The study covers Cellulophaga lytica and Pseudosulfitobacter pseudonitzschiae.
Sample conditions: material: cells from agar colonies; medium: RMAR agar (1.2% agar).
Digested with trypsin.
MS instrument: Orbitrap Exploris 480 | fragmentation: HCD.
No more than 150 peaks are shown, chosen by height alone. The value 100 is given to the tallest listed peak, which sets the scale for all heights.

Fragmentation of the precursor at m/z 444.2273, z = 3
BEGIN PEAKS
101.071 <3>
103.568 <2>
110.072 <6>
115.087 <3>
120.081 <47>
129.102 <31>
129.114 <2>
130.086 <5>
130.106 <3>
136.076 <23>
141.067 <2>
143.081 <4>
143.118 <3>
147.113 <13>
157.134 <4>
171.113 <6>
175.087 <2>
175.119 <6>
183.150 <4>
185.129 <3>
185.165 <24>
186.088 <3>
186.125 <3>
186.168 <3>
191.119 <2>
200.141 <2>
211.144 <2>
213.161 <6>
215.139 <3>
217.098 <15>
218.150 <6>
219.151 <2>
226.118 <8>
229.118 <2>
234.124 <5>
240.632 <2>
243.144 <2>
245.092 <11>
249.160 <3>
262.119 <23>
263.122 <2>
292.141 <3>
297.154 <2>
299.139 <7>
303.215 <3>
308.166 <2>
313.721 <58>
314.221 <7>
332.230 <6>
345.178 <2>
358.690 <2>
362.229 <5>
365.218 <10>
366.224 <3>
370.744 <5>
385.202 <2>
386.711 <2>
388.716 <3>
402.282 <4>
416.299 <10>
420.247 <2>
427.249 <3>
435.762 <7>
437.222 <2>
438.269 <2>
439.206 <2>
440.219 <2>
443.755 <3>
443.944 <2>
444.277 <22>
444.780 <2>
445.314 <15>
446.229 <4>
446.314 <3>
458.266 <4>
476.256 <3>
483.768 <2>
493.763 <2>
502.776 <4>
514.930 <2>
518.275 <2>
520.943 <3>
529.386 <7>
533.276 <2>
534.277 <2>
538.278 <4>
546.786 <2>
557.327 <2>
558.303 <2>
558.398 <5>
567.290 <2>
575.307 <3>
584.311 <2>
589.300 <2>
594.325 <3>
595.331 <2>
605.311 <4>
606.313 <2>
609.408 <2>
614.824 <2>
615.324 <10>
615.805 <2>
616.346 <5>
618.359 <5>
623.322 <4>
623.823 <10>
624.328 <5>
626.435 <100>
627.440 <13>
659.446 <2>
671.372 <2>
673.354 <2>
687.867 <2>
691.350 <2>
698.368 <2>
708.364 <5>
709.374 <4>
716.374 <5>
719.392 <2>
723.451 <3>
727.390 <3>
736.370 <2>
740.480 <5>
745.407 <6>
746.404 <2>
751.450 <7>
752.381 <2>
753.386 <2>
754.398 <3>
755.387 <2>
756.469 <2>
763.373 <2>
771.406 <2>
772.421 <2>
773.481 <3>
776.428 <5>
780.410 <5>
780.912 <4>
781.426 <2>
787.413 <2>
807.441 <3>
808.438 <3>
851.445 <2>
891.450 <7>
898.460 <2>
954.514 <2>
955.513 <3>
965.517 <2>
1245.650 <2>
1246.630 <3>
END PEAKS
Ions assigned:
129.102 y1-H2O
136.076 imm. Y
147.113 y1
299.139 a2
891.450 y8
130.086 y1-NH3
776.428 y7
618.359 y5
446.229 y8^2
402.282 y3
502.776 y9^2
130.106 y1-H2O M+1
303.215 y2
575.307 y10-H2O^2
388.716 y7^2
719.392 y6
493.763 y9-H2O^2
129.114 imm. R
584.311 y10^2
437.222 y8-H2O^2
440.219 b3
Proposed peptides:
1. YYLDGTTDVRK (0.90)
Mods: none | Elemental formula: C59H91N15O20 | Theoretical neutral mass: 1329.6565 Da | Mass error: +2.7 ppm | Matched intensity: 15% | Backbone bonds with an ion: 9 of 10 | From protein: Alpha,alpha-trehalose-phosphate synthase (Celly_2540, F0RIL3) | Organism: Cellulophaga lytica | Residues the ladder does not order: T7-D8
Another precursor seems to contribute: SKEIVNTLIGKK, charge 3, m/z 443.94; its peaks: y3 332.230, b3 345.178, y4 445.314, b5 557.327, y5 558.398, y6 659.446, b6 671.372, b7 772.421